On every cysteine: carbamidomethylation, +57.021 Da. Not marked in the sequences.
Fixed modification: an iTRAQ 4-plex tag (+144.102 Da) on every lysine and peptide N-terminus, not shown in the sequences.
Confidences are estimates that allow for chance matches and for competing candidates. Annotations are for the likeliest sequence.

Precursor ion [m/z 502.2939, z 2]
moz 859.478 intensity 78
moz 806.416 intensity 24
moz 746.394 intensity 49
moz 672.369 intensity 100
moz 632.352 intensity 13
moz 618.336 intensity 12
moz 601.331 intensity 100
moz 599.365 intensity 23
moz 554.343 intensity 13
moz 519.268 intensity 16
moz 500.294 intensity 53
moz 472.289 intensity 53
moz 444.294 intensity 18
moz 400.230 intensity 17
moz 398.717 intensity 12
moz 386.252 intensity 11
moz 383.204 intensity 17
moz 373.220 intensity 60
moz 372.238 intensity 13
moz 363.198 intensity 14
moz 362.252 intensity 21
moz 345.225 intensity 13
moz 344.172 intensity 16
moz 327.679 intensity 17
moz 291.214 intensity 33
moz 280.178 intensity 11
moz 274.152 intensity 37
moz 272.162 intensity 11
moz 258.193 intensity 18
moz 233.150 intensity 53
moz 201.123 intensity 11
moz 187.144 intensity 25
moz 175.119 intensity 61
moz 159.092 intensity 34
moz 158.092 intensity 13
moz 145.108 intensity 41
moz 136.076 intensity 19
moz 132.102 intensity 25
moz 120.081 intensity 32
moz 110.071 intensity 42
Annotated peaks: 145.108: cleaved tag, 158.092: y1-NH3+, 159.092: W immonium, 175.119: y1+, 258.193: b1+, 272.162: internal LSA, 344.172: y2-NH3+, 372.238: b2+, 519.268: y4+, 554.343: b4-H2O+, 632.352: y5+, 746.394: y6+
Top hit: LNLSAWR
Confidence: 0.99
Modified residues: only the fixed ones
Theoretical neutral mass: 1002.5732 Da
Precursor error: -0.0 ppm
Matched intensity: 24%
Bonds covered: 4 of 6
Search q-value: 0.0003
From protein: Eosinophil peroxidase (Epx, P49290)
Precursor neutral mass: 1002.573 Da

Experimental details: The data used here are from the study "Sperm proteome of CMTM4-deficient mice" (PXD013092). Organism(s): Mus musculus. Experimental condition: material: sperm; itraq mix: Cmtm4 knockout and wild type. Enzymatic digestion was performed using trypsin. Run on Q Exactive.